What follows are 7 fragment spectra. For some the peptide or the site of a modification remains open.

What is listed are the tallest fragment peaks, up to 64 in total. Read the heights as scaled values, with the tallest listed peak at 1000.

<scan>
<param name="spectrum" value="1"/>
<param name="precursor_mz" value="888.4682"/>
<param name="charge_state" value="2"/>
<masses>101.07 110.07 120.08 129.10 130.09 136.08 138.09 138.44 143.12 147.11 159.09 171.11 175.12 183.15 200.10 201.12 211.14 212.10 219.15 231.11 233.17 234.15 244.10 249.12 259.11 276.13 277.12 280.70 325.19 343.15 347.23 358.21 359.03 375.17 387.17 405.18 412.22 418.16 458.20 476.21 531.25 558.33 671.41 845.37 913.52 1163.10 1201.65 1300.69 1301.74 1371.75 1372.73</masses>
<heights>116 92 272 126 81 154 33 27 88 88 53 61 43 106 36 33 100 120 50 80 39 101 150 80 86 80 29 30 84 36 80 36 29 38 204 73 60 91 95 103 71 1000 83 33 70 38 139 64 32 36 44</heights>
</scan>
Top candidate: unassigned

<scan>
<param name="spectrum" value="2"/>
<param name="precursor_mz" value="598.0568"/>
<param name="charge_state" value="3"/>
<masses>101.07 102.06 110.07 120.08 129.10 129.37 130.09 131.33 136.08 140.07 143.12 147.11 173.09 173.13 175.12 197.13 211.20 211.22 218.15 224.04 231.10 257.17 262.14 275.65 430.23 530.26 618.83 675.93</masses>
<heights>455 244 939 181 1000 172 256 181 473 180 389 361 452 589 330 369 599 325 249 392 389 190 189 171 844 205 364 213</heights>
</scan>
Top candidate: unidentified

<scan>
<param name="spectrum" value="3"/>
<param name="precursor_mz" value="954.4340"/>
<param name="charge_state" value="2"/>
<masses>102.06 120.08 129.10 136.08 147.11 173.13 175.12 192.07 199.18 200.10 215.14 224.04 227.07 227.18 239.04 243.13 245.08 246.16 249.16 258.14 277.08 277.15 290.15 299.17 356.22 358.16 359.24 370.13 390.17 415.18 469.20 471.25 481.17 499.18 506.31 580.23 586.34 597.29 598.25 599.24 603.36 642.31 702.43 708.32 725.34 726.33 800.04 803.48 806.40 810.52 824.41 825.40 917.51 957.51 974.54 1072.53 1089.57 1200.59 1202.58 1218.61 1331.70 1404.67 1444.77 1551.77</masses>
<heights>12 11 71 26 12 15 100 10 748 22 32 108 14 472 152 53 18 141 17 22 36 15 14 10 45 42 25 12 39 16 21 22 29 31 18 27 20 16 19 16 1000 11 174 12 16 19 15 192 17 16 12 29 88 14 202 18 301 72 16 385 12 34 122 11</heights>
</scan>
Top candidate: no reliable match

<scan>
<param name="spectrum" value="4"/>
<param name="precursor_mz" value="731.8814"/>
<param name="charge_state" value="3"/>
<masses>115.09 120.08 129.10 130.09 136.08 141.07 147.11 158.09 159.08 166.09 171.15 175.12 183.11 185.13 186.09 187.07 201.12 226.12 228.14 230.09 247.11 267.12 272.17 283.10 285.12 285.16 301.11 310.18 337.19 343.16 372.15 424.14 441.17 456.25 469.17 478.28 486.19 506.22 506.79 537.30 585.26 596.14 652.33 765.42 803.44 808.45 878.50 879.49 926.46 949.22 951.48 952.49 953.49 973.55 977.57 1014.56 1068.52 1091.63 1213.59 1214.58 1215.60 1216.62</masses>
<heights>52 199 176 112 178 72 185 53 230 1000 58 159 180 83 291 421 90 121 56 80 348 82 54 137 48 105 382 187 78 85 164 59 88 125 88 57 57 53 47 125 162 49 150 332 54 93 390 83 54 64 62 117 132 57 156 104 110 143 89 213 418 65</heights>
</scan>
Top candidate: not identified

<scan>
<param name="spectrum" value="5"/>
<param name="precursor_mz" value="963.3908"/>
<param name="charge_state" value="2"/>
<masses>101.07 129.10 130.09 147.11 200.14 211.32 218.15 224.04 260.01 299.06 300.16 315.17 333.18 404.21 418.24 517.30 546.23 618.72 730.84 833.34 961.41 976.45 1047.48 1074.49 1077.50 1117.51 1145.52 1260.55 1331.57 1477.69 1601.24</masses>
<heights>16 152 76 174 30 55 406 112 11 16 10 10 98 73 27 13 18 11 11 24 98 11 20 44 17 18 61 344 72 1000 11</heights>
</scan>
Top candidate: no confident match

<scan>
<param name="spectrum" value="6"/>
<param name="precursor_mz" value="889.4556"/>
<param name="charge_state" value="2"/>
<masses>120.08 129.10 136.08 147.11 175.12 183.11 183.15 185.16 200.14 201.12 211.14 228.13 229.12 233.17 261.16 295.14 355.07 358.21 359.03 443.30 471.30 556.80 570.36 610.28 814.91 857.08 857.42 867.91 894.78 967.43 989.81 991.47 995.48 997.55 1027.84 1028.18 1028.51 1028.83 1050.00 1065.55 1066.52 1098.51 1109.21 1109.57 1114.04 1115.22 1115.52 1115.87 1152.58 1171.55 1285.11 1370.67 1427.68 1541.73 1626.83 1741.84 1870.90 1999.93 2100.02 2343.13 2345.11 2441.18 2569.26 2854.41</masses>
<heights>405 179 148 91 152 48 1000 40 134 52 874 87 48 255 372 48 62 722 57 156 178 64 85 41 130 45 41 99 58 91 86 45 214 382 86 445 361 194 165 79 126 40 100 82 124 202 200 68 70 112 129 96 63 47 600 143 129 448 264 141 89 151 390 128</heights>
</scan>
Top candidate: unassigned

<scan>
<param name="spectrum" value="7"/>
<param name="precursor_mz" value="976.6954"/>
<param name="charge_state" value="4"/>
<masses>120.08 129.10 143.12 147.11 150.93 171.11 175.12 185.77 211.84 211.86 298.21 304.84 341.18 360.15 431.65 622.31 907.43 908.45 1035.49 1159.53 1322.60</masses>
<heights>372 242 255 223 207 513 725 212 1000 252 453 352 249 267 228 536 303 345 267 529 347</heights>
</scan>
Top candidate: none found

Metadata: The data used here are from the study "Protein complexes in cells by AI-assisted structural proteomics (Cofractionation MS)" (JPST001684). The sample originates from Bacillus subtilis subsp. subtilis str. 168. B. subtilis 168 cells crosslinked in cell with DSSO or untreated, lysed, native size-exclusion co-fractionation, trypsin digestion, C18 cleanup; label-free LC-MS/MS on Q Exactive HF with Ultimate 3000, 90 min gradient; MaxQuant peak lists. Protein digestion was performed with trypsin.